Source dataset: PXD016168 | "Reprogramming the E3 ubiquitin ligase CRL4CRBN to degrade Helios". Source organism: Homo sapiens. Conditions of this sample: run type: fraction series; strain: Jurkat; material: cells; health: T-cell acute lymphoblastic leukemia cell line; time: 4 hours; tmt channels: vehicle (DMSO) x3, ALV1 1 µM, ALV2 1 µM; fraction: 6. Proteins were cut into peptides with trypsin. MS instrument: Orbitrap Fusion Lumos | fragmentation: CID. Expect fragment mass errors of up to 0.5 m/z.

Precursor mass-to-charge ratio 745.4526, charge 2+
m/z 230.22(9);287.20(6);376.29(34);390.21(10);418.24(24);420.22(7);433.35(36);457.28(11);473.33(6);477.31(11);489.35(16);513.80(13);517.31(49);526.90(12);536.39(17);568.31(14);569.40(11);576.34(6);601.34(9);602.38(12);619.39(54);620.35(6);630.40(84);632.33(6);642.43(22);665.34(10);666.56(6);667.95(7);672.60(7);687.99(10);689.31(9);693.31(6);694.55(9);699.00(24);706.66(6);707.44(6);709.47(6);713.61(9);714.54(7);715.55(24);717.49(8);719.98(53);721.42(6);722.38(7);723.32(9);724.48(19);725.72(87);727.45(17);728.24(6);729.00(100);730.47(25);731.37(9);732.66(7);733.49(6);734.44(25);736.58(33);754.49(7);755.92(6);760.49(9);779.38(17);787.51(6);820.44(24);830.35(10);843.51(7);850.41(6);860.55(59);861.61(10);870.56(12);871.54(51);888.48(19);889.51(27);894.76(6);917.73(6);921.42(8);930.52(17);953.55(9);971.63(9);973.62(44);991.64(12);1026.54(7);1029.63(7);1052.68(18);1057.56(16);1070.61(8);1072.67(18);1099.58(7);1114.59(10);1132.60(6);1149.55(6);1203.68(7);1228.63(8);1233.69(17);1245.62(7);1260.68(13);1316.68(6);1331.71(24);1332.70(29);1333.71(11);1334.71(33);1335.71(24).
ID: [TMT6plex]-GMVILQWGK[TMT6plex]
How sure: 99%
Elemental formula: C64[13C]8H118N14[15N]2O15S; Calculated monoisotopic mass: 1488.8892 Da; Precursor mass error: +0.9 ppm; Explained intensity: 36%; Cleavages seen: 7 of 8; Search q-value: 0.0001; Protein match: F-box only protein 30 (FBXO30, Q8TB52); Protein positions: 655-663; Organism: Homo sapiens
Fragment assignments:
630.40: b(4)
860.55: y(5)
619.39: y(3)
871.54: b(6)
517.31: b(3)
973.62: y(6)
433.35: y(2)
376.29: y(1)
736.58: precursor-H2O++
730.47: y(4)-NH3
418.24: b(2)
1072.67: y(7)
489.35: a(3)
1057.56: b(7)
861.61: y(5) isotope
390.21: a(2)
1114.59: b(8)
731.37: y(4)-NH3 isotope
601.34: y(3)-H2O
1029.63: a(7)
1203.68: y(8)
287.20: b(1)
620.35: y(3) isotope